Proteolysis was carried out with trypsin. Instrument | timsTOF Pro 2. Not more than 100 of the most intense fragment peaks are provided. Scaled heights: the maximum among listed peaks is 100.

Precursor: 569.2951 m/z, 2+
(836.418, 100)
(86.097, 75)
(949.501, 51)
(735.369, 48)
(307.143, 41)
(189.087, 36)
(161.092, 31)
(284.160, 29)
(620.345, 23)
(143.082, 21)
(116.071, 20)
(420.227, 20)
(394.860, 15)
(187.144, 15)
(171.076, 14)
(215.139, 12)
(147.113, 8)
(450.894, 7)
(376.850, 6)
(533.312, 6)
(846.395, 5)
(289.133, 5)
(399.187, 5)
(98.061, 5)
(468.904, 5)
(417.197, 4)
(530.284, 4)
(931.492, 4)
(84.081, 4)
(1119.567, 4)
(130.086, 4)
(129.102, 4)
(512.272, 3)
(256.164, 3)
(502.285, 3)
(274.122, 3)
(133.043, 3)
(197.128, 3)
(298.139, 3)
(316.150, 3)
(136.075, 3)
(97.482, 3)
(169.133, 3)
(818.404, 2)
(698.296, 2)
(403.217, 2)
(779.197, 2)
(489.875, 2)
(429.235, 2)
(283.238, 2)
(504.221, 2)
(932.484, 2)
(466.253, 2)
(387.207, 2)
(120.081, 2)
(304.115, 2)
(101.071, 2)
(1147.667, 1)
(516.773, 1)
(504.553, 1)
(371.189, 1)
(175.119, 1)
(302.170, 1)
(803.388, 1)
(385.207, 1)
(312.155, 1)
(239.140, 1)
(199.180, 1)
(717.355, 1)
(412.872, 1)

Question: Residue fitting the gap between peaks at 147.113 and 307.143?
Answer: The interval measures 160.030 and matches cysteine (C) with carbamidomethylation, residue mass 160.031.

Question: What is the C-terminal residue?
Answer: Lysine, i.e. K.

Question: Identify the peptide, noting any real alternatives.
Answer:
1. STLTDSLLC[+57.0215]K 0.99

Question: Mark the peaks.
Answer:
mz,ion
147.113,y(1) +K
307.143,y(2) +C[+57.0215]
420.227,y(3) +L
533.312,y(4) +L
620.345,y(5) +S
735.369,y(6) +D
836.418,y(7) +T
949.501,y(8) +L
189.087,b(2) +ST
302.170,b(3) +L
403.217,b(4) +T
129.102,y(1)-H2O
130.086,y(1)-NH3
289.133,y(2)-H2O
717.355,y(6)-H2O
818.404,y(7)-H2O
931.492,y(8)-H2O
932.484,y(8)-NH3
466.253,y(8)-H2O^2
516.773,y(9)-H2O^2
171.076,b(2)-H2O
284.160,b(3)-H2O
385.207,b(4)-H2O
161.092,a(2)
187.144,int TL-CO
197.128,int TL-H2O
215.139,int TL
274.122,int LC[+57.0215]
298.139,int DSL-H2O
304.115,int TDS
316.150,int DSL
387.207,int LLC[+57.0215]
417.197,int LTDS
429.235,int DSLL
84.081,Imm-K-NH3
86.097,Imm-L/I
133.043,Imm-C(cam)

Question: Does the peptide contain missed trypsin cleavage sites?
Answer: No missed cleavages.

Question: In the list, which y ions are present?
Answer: y1, y2, y3, y4, y5, y6, y7 and y8.